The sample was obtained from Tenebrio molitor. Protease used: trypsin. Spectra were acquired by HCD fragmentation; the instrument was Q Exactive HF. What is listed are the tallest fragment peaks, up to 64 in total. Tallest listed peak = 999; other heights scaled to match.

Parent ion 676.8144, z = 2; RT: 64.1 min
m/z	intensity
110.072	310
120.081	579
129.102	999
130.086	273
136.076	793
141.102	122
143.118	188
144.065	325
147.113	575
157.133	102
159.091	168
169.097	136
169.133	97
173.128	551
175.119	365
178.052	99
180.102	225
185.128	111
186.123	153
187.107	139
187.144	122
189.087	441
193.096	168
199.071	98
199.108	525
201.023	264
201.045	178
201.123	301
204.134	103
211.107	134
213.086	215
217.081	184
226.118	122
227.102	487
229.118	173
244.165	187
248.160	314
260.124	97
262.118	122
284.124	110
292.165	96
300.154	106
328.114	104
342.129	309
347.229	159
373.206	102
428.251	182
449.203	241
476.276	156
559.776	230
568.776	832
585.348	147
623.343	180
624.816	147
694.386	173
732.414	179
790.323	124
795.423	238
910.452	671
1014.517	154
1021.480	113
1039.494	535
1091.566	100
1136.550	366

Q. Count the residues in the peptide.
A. Peptide length = 12 residues.

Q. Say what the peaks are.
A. 147.113 y1 | 248.160 y2 | 347.229 y3 | 476.276 y4 | 623.343 y5 | 795.423 y7 | 910.452 y8 | 1039.494 y9 | 1136.550 y10 | 568.776 y10(2+) | 217.081 b2 | 129.102 y1-H2O | 130.086 y1-NH3 | 1021.480 y9-H2O | 559.776 y10-H2O(2+) | 199.071 b2-H2O | 189.087 a2 | 342.129 internal PED | 449.203 internal TAFE | 120.081 imm(F)

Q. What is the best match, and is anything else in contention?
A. DTPEDTAFEVTK
ID confidence: 0.99

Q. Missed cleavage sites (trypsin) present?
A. None.

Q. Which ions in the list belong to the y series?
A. y1, y2, y3, y4, y5, y7, y8, y9 and y10.